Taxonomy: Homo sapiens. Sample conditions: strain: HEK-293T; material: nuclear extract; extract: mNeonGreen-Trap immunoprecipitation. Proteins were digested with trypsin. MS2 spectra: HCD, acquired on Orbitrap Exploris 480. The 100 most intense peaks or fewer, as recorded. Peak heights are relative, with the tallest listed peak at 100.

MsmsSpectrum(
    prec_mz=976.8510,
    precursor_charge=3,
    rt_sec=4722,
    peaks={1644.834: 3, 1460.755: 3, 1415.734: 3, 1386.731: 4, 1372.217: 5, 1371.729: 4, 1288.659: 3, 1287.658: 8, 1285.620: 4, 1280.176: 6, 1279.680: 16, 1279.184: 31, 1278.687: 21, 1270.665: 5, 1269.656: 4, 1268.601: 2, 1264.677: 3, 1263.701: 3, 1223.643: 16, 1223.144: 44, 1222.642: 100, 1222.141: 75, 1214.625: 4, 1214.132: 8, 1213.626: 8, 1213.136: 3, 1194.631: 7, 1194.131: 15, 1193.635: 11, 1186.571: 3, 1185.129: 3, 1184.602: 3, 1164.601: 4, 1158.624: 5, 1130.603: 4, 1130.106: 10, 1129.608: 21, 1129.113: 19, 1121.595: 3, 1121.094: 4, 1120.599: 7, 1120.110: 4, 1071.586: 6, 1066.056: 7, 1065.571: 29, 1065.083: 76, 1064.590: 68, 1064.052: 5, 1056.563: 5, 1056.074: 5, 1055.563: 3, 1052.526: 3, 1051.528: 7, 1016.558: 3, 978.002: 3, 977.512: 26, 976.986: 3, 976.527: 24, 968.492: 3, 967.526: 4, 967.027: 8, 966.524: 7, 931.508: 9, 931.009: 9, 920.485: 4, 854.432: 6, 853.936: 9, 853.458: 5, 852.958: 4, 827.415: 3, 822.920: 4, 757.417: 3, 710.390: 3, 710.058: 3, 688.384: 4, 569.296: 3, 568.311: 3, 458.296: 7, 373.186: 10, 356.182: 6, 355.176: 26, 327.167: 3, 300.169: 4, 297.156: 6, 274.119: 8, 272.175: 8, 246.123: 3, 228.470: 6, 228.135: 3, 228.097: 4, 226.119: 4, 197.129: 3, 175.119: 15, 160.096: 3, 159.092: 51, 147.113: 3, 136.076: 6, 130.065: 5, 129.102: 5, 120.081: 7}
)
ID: VSWLGEEPVAGVWSEKGQVEVFALRR
Probability: 0.90
Molecular formula: C134H206N36O38
Calculated mass: 2927.5294 Da
Error: +0.6 ppm
Cleavages seen: 10 of 25
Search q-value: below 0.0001
Order not fixed by the main ion series: V1-S2, P8-V9, G11-V12, W13-R25
Peaks accounted for: 120.081 = immonium F, 159.092 = immonium W, 160.096 = immonium W 13C, 175.119 = y1, 197.129 = internal PV, 228.135 = internal QV, 246.123 = internal SW-CO, 272.175 = internal WL-CO, 274.119 = internal SW, 300.169 = internal WL, 355.176 = b3-H2O, 356.182 = b3-H2O 13C, 373.186 = b3, 852.958 = y14(2+), 853.458 = y14(2+) 13C, 931.009 = y16(2+), 931.508 = y16(2+) 13C, 966.524 = y17(2+), 967.027 = y17(2+) 13C, 967.526 = y17(2+) 13C2, 1055.563 = y19-H2O(2+), 1056.074 = y19-NH3(2+), 1064.590 = y19(2+), 1065.083 = y19(2+) 13C, 1120.110 = y20-H2O(2+), 1120.599 = y20-NH3(2+), 1121.094 = y20-NH3(2+) 13C, 1121.595 = y20-NH3(2+) 13C2, 1129.113 = y20(2+), 1129.608 = y20(2+) 13C, 1130.106 = y20(2+) 13C2, 1130.603 = y20(2+) 13C3, 1184.602 = y21-H2O(2+), 1185.129 = y21-NH3(2+), 1193.635 = y21(2+), 1194.131 = y21(2+) 13C, 1194.631 = y21(2+) 13C2, 1213.136 = y22-H2O(2+), 1213.626 = y22-NH3(2+), 1214.132 = y22-NH3(2+) 13C, 1214.625 = y22-NH3(2+) 13C2, 1222.141 = y22(2+), 1222.642 = y22(2+) 13C, 1223.144 = y22(2+) 13C2, 1223.643 = y22(2+) 13C3, 1269.656 = y23-H2O(2+), 1278.687 = y23(2+), 1279.184 = y23(2+) 13C, 1279.680 = y23(2+) 13C2, 1280.176 = y23(2+) 13C3, 1371.729 = y24(2+)